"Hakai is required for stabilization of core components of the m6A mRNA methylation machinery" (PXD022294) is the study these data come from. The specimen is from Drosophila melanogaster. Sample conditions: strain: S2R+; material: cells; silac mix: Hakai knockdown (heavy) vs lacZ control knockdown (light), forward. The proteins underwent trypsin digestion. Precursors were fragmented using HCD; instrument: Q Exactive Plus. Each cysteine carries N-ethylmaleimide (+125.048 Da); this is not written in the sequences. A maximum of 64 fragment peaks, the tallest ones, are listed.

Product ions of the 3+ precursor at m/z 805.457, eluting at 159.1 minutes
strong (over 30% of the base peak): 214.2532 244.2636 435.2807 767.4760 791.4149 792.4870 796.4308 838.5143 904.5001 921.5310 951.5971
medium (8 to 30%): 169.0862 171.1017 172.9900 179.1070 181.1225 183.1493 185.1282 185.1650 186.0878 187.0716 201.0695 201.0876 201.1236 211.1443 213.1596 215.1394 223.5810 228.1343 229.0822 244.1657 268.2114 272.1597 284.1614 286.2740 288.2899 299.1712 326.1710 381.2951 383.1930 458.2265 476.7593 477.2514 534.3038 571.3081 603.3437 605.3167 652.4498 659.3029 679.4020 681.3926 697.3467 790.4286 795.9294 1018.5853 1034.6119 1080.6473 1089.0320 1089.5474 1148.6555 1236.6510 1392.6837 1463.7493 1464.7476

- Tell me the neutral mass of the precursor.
  A neutral mass of 2413.349 Da follows from (m/z − 1.00728) × 3.

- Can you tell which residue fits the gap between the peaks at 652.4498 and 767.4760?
  The separation is 115.0262, consistent with aspartate (D) at residue mass 115.0269.

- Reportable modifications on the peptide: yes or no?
  Yes, the peptide bears a heavy SILAC label on K1 and a heavy SILAC label on K22.

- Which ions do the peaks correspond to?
  268.2114 y2
272.1597 int. SAI
299.1712 int. GQL
381.2951 y3
435.2807 b4
603.3437 b11(2+)
652.4498 y6
679.4020 b6
767.4760 y7
792.4870 b7
838.5143 y8
904.5001 b8-NH3
921.5310 b8
951.5971 y9
1034.6119 b9
1080.6473 y10
1148.6555 b10

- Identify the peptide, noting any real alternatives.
  K[Label:13C(6)15N(2)]GQLPFIELNGEEIADSAIIIK[Label:13C(6)15N(2)] (firm, 99%)

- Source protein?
  Failed axon connections (fax, Q95RI5), residues 151 to 172; it is shared, with other genes numbering 1.

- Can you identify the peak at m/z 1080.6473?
  The identity of the m/z 1080.6473 peak is y10: the last 10 residues (EIADSAIIIK), charge 1+.